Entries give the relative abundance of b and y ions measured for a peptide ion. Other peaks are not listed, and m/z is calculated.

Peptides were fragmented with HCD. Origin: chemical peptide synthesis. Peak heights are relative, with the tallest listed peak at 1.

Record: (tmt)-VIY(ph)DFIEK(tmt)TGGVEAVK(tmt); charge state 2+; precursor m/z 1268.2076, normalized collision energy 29
329.24|0.20 = b1
376.28|1.00 = y1
442.32|0.13 = b2
475.34|0.25 = y2
546.38|0.47 = y3
675.42|0.26 = y4
685.35|0.08 = b3
774.49|0.05 = y5
800.38|0.60 = b4
831.51|0.15 = y6
868.52|0.18 = y12(2+)
888.54|0.29 = y7
931.00|0.05 = b12(2+)
947.45|0.08 = b5
989.58|0.23 = y8
995.52|0.07 = b13(2+)
1031.04|0.07 = b14(2+)
1060.53|0.14 = b6
1080.57|0.35 = b15(2+)
1104.09|0.15 = y15(2+)
1346.84|0.16 = y9
1475.88|0.09 = y10
1546.83|0.07 = b8
1736.04|0.06 = y12

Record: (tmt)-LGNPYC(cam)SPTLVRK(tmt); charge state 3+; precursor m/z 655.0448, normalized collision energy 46
343.25|0.19 = b1
376.28|0.34 = y1
400.28|0.24 = b2
471.82|0.04 = y6(2+)
514.32|1.00 = b3
515.33|0.25 = y7(2+)
532.38|0.03 = y2
595.35|0.01 = y8(2+)
611.37|0.07 = b4
631.45|0.02 = y3
676.88|0.03 = y9(2+)
725.41|0.09 = y10(2+)
744.53|0.02 = y4
774.43|0.09 = b5
934.47|0.05 = b6
942.63|0.08 = y6
1021.50|0.03 = b7
1029.66|0.07 = y7
1189.69|0.07 = y8
1219.60|0.01 = b9
1352.76|0.03 = y9
1449.81|0.07 = y10

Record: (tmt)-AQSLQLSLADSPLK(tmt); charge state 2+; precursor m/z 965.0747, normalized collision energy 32
301.21|0.20 = b1
376.28|0.40 = y1
429.27|0.23 = b2
489.36|0.02 = y2
516.30|0.23 = b3
586.41|0.43 = y3
629.38|0.26 = b4
673.44|1.00 = y4
757.44|0.42 = b5
788.47|0.17 = y5
859.51|0.22 = y6
870.52|0.30 = b6
957.56|0.19 = b7
972.59|0.11 = y7
1059.62|0.25 = y8
1070.64|0.10 = b8
1141.68|0.10 = b9
1172.71|0.14 = y9
1256.70|0.40 = b10
1300.77|0.09 = y10
1343.74|0.10 = b11
1413.85|0.04 = y11
1500.88|0.05 = y12
1553.87|0.04 = b13
1628.94|0.03 = y13

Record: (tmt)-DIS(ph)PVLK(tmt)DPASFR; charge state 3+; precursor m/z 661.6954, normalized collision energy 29
175.12|0.09 = y1
322.19|0.02 = y2
345.20|0.10 = b1
409.22|0.01 = y3
458.28|0.04 = b2
525.30|0.05 = y7(2+)
577.31|1.00 = y5
581.84|0.09 = y8(2+)
625.28|0.02 = b3
646.38|0.07 = b7(2+)
679.90|0.87 = y10(2+)
692.34|0.02 = y6
703.89|0.78 = b8(2+)
787.93|0.02 = b10(2+)
819.94|0.03 = y12(2+)
821.40|0.01 = b5

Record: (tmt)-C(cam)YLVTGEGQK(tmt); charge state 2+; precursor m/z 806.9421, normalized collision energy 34
376.28|0.51 = y1
390.20|0.84 = b1
504.33|0.12 = y2
553.26|0.74 = b2
561.36|0.66 = y3
666.35|1.00 = b3
690.40|0.14 = y4
747.42|0.57 = y5
765.42|0.79 = b4
848.47|0.92 = y6
866.46|0.28 = b5
923.49|0.07 = b6
947.54|0.46 = y7
1052.53|0.22 = b7
1060.62|0.20 = y8
1109.55|0.06 = b8
1223.68|0.20 = y9
1237.61|0.08 = b9